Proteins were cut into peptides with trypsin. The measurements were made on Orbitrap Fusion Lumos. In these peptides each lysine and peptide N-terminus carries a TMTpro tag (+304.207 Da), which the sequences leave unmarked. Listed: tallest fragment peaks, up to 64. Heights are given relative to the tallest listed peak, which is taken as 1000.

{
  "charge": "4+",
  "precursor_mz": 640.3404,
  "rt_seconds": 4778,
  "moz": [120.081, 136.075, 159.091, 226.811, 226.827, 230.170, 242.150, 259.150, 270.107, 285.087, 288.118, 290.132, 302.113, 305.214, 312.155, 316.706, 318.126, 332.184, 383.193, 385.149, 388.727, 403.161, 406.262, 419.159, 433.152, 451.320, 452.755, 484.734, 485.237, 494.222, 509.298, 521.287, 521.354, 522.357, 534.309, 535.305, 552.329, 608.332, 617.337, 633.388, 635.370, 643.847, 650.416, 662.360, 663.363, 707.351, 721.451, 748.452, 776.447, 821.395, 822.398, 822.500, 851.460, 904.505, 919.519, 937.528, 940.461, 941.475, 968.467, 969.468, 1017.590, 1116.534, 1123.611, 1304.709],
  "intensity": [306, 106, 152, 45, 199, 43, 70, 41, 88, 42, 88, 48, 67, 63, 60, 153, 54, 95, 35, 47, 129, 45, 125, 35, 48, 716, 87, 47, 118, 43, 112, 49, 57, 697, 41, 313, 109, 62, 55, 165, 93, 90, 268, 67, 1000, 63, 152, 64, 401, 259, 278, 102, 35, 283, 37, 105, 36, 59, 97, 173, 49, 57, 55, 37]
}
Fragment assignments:
ion	m/z
y1 +K	451.320
y2 +A	522.357
y3 +Q	650.416
y4 +A	721.451
y5 +T	822.500
y6 +D	937.528
y7 +W	1123.611
b1 +T	406.262
b2 +E	535.305
b3 +Q	663.363
b4 +L	776.447
b5 +Q	904.505
b6 +L	1017.590
b9 +DTA	1304.709
y3-NH3	633.388
y6-H2O	919.519
a3	635.370
a4	748.452
QL internal	242.150
DTA-H2O internal	270.107
DTA internal	288.118
MW-CO internal	290.132
WD internal	302.113
MW internal	318.126
WDT-H2O internal	385.149
WDT internal	403.161
DTAM internal	419.159
MWD internal	433.152
immonium W	159.091
cleaved tag	305.214
ID: TEQLQLDTAMWDTAQAK
P(correct): 99%
Mods: only the fixed ones
Monoisotopic mass: 2557.3343 Da
Error: -0.7 ppm
Share of listed intensity explained: 63%
Bonds covered: 14 of 16
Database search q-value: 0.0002
Neutral mass: 2557.332 Da
Order not shown by the fragments: D7-A9